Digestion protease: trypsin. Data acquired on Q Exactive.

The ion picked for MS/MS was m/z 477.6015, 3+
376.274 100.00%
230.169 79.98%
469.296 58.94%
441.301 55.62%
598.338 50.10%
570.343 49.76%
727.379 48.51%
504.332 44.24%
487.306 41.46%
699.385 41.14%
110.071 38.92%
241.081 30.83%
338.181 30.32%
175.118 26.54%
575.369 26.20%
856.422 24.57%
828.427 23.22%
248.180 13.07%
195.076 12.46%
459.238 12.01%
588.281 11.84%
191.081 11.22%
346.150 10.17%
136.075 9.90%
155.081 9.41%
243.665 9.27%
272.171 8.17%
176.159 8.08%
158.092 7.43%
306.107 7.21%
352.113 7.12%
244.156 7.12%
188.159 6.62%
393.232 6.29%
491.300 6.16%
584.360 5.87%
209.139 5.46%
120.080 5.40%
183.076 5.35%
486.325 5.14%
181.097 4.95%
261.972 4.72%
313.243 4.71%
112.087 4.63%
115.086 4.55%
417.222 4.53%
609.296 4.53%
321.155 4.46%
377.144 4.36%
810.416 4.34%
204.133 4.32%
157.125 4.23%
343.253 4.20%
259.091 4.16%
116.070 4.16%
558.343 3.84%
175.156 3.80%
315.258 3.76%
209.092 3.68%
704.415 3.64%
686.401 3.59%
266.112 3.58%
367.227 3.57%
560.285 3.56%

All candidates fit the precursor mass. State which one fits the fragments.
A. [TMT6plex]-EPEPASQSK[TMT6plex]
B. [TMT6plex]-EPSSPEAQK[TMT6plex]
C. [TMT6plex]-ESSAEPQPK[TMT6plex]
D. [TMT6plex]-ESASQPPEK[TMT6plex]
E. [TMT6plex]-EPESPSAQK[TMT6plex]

Choice B ([TMT6plex]-EPSSPEAQK[TMT6plex]).

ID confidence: 95%
Ions assigned:
230.169,cleaved tag
244.156,y2-17^2
376.274,y1
486.325,y2-18
487.306,y2-17
504.332,y2
558.343,y3-17
575.369,y3
686.401,y4-18
699.385,a5
704.415,y4
727.379,b5
828.427,a6
856.422,b6